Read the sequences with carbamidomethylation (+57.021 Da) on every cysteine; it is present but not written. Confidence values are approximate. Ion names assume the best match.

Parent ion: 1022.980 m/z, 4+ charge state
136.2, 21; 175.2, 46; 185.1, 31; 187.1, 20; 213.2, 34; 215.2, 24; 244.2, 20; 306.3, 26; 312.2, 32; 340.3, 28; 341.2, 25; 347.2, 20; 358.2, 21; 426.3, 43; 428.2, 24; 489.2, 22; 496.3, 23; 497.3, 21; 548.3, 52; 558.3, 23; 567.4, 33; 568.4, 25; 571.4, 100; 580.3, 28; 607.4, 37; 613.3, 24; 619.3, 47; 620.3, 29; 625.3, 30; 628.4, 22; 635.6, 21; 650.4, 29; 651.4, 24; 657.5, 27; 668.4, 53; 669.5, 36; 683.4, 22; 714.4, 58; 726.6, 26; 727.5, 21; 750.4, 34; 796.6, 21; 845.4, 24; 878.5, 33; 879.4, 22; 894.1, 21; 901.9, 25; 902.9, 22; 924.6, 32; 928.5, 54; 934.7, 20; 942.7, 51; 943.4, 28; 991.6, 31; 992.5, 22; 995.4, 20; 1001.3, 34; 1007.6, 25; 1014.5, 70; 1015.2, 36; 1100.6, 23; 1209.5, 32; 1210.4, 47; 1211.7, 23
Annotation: 668.4 (b5), 548.3 (y4), 942.7 (y17(2+)), 619.3 (y5), 175.2 (y1), 426.3 (a3), 750.4 (y6), 878.5 (y7), 567.4 (b4), 1209.5 (y10), 650.4 (b5-H2O), 306.3 (y2), 1007.6 (y8), 879.4 (y7 isotope), 136.2 (imm Y), 894.1 (y16(2+))
Candidate: [+26.0157]-KLWLTPSQQTDGINPDVNATPGGYNSVSDEQMANQMR - 35%
Neutral mass: 4087.891 Da

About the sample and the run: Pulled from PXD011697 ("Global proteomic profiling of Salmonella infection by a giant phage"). Derived from Salmonella phage SPN3US. Experimental condition: material: cells; medium: M9CA medium with glucose. Digested with trypsin. Mass spectrometer: Orbitrap Fusion Lumos. Low-resolution MS/MS; allow 0.5 m/z on fragment masses.